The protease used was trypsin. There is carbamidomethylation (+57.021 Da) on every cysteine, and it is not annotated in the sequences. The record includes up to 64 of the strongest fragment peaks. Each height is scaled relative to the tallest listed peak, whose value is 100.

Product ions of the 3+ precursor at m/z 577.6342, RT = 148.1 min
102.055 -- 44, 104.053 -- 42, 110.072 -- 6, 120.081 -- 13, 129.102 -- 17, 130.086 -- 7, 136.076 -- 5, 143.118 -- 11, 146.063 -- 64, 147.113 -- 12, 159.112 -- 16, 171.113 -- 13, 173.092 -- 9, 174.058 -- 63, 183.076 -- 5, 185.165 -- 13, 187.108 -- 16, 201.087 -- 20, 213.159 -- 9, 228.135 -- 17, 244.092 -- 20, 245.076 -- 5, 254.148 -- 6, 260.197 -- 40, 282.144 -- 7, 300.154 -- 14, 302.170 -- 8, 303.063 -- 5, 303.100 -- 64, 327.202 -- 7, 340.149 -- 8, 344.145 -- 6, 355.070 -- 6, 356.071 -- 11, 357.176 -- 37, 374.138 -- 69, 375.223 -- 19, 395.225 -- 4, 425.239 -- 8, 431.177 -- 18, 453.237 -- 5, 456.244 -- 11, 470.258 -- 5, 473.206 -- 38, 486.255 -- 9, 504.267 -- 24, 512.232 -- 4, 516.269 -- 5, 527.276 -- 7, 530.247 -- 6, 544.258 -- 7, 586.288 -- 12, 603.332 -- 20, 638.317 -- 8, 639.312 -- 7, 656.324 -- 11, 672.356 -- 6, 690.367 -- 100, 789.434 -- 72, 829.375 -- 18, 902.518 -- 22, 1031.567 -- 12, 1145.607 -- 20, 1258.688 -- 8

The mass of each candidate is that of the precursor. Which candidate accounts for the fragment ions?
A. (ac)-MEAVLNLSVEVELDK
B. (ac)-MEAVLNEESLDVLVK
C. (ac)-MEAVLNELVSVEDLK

Answer: C

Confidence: almost certain
Marked peaks: 102.055 -> immonium E, 104.053 -> immonium M, 129.102 -> y1-H2O, 130.086 -> y1-NH3, 143.118 -> AV-CO internal, 146.063 -> a1, 147.113 -> y1, 159.112 -> VS-CO internal, 171.113 -> AV internal, 173.092 -> EA-CO internal, 174.058 -> b1, 183.076 -> EA-H2O internal, 185.165 -> VL-CO internal, 187.108 -> VS internal, 201.087 -> EA internal, 213.159 -> VL internal, 228.135 -> LN internal, 244.092 -> NE internal, 245.076 -> ED internal, 260.197 -> y2, 282.144 -> EAV-H2O internal, 300.154 -> EAV internal, 302.170 -> y5 2+, 303.100 -> b2, 327.202 -> VLN internal, 344.145 -> VED internal, 357.176 -> LNE internal, 374.138 -> b3, 375.223 -> y3, 395.225 -> y7 2+, 431.177 -> SVED internal, 456.244 -> VLNE internal, 470.258 -> LNEL internal, 473.206 -> b4, 486.255 -> y4-H2O, 504.267 -> y4, 586.288 -> b5, 603.332 -> y5, 672.356 -> y6-H2O, 690.367 -> y6, 789.434 -> y7, 829.375 -> b7, 902.518 -> y8, 1031.567 -> y9, 1145.607 -> y10, 1258.688 -> y11